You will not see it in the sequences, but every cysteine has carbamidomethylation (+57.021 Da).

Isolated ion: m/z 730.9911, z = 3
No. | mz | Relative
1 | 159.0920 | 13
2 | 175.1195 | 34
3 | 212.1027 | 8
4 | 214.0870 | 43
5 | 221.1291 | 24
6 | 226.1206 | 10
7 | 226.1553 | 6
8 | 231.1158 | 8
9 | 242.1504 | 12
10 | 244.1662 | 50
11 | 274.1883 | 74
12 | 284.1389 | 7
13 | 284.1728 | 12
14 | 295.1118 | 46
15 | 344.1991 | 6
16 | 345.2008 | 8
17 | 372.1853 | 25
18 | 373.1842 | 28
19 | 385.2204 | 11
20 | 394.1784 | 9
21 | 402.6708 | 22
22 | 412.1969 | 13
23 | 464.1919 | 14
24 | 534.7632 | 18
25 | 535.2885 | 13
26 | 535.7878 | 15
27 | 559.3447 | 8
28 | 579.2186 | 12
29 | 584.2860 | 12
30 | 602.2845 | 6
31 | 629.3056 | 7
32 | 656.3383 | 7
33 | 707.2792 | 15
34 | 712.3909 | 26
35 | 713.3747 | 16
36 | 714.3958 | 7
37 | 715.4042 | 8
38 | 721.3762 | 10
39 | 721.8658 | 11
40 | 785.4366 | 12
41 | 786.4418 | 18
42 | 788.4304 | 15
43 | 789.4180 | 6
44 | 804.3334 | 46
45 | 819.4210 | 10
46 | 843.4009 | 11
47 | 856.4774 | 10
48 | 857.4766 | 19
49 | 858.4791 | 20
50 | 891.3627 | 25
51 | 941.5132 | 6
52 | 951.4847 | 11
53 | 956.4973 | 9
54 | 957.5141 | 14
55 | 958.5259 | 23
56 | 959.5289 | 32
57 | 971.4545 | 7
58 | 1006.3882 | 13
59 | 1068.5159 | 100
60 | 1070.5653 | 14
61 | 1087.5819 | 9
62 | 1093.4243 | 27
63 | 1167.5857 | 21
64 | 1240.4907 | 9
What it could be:
#1 TFKPWQYFSDSPQDCER - secure
Error: +1.7 ppm
Explained intensity: 26%
Protein match: Laminin subunit alpha (A0A8R2LYW9)
Residues: 147-163
Observed mass: 2189.951 Da
Peaks accounted for: 804.3334: y6 | 175.1195: y1 | 1093.4243: y9 | 891.3627: y7 | 221.1291: a2 | 402.6708: y6²⁺ | 707.2792: y5 | 464.1919: y3 | 412.1969: int. PWQ | 159.0920: imm(W) | 1006.3882: y8 | 584.2860: b9-H2O²⁺ | 579.2186: y4 | 951.4847: b7 | 1240.4907: y10 | 231.1158: b2-H2O
Probable co-eluting peptide: FM[+15.9949]VPQFETQYR, charge 2, m/z 731.35; its peaks: 295.1118: b2 | 394.1784: b3 | 843.4009: y6 | 971.4545: y7 | 1068.5159: y8 | 1167.5857: y9

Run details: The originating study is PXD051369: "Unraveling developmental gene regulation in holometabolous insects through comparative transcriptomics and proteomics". Sample source (organism): Bombyx mori. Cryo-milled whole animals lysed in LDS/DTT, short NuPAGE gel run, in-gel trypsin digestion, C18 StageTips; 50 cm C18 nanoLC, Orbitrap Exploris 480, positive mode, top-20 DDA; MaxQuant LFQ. Conditions of this sample: material: whole animal; time: pupa, day 3 post-pupation; stage: pupa. Proteolysis: trypsin. Spectra from Orbitrap Exploris 480, fragmentation method HCD.